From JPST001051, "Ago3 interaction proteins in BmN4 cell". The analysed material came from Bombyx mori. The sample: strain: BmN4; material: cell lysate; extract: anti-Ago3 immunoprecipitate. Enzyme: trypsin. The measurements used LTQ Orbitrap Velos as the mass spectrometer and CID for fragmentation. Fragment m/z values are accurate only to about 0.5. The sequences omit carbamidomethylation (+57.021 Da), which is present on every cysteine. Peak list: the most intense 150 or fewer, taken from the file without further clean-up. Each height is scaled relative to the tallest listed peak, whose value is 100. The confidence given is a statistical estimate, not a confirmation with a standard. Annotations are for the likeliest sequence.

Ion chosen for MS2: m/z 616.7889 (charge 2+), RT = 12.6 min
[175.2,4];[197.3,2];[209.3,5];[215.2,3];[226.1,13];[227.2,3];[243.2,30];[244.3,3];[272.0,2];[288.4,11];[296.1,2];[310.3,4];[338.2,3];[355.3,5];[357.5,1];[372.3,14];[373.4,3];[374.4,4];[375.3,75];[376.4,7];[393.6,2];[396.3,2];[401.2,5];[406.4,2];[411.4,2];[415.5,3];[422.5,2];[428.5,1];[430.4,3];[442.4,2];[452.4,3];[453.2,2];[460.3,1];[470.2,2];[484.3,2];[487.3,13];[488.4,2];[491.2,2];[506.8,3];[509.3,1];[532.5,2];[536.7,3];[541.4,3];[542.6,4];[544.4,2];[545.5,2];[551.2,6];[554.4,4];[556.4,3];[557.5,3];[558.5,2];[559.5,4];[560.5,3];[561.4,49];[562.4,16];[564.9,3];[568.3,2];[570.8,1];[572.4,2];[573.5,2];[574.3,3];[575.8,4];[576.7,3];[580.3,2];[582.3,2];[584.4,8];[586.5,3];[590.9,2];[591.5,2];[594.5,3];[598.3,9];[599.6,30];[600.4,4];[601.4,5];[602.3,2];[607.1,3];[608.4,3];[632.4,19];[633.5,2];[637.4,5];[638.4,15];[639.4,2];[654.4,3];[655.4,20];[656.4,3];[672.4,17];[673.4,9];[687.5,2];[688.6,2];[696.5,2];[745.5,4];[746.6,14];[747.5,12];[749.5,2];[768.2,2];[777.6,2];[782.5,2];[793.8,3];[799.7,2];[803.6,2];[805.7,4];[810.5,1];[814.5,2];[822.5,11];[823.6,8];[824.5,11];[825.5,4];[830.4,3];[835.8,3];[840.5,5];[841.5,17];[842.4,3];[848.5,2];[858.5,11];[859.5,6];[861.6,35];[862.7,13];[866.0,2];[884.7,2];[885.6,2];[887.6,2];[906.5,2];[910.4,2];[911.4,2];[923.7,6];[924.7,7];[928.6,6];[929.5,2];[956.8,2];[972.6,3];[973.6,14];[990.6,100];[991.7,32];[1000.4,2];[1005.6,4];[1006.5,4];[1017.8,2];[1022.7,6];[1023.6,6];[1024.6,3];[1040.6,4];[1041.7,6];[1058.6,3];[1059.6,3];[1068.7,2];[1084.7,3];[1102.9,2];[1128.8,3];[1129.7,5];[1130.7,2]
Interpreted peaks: y1 at 175.2, y2 at 288.4, y3 at 375.3, y4 at 561.4, y5 at 632.4, y6 at 746.6, y7 at 861.6, y8 at 990.6, b2 at 243.2, b3 at 372.3, b4 at 487.3, b5 at 601.4, b6 at 672.4, b7 at 858.5, b9 at 1058.6, y8-H2O at 972.6, y8-NH3 at 973.6, b2-NH3 at 226.1, b3-NH3 at 355.3, b4-NH3 at 470.2, b6-H2O at 654.4, b6-NH3 at 655.4, b7-H2O at 840.5, b7-NH3 at 841.5, b8-NH3 at 928.6, b9-H2O at 1040.6, a2 at 215.2, b3 13C at 373.4, y3 13C at 376.4, b4 13C at 488.4, y4 13C at 562.4, b5 13C at 602.3, y5 13C at 633.5, b6-NH3 13C at 656.4, b6 13C at 673.4, b7-NH3 13C at 842.4, b7 13C at 859.5, y7 13C at 862.7, b8-NH3 13C at 929.5, y8 13C at 991.7
Peptide call: NQEDNAWSIR (0.99)
PTMs: none
Chemical formula: C51H77N17O19
Precursor mass error: +4.1 ppm
Explained intensity: 61%
From protein: Methylosome protein 50 (A0A8R2AGF2)
Taxon: Bombyx mori
Observed mass: 1231.563 Da